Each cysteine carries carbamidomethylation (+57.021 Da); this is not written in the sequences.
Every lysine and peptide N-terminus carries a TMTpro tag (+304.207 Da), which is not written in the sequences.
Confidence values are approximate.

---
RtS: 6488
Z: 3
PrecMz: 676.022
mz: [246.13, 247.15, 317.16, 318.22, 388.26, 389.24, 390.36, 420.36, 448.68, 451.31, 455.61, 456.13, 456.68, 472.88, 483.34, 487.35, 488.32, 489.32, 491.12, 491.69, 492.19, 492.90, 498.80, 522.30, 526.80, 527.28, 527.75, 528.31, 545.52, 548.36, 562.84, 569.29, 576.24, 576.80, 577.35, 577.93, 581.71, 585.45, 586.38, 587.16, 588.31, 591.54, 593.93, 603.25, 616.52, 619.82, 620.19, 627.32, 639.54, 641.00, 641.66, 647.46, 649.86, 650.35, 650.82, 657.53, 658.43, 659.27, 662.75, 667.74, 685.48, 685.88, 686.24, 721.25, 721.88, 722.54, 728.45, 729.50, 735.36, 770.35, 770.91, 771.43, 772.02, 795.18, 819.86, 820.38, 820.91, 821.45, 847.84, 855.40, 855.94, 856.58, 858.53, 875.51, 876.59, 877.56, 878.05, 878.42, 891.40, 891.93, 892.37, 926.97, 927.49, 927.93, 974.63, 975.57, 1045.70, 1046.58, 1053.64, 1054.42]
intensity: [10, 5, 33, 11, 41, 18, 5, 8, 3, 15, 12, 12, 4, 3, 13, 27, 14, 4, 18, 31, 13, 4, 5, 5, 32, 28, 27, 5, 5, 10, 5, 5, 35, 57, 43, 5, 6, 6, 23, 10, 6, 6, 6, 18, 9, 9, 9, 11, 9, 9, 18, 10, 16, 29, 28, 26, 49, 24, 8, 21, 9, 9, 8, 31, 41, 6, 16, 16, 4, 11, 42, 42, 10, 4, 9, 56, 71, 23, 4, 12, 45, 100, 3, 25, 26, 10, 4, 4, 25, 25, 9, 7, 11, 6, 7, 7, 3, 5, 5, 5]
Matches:
#1 CDMAGAAAVFAAVVAAAR (very high, 99%)
Modified residues: only the fixed ones
Chemical formula: C81[13C]7H145N23[15N]2O25S2
Explained intensity: 25%
Bond coverage: 11 of 17
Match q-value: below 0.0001
Taxon: Streptomyces formicae
Residues the ladder does not order: C1-M3, A4-A7, A17-R18
Fragment matches:
b14++	820.38
y15++	658.43
y4	388.26
b9++	576.24
y3	317.16
b12++	721.25
y5	487.35
y7	657.53
y9	875.51
y6	586.38
y8	728.45
b15++	855.40
b13++	770.35
y2	246.13
b10-H2O++	641.00
b11++	685.48
y10	974.63
y9-NH3	858.53
y11	1045.70

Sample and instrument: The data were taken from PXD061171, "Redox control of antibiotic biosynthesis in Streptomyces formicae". The material is from Streptomyces formicae. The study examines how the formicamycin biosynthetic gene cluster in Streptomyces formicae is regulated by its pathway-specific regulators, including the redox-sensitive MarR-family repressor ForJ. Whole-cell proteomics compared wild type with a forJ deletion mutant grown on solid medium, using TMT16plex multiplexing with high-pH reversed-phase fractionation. Conditions of this sample: material: whole-cell biomass; medium: SFM agar; time: 5 days growth. Proteins were cut into peptides with trypsin. Precursors were fragmented using CID; instrument: Orbitrap Eclipse. The fragment scans are low resolution (about ±0.5 m/z).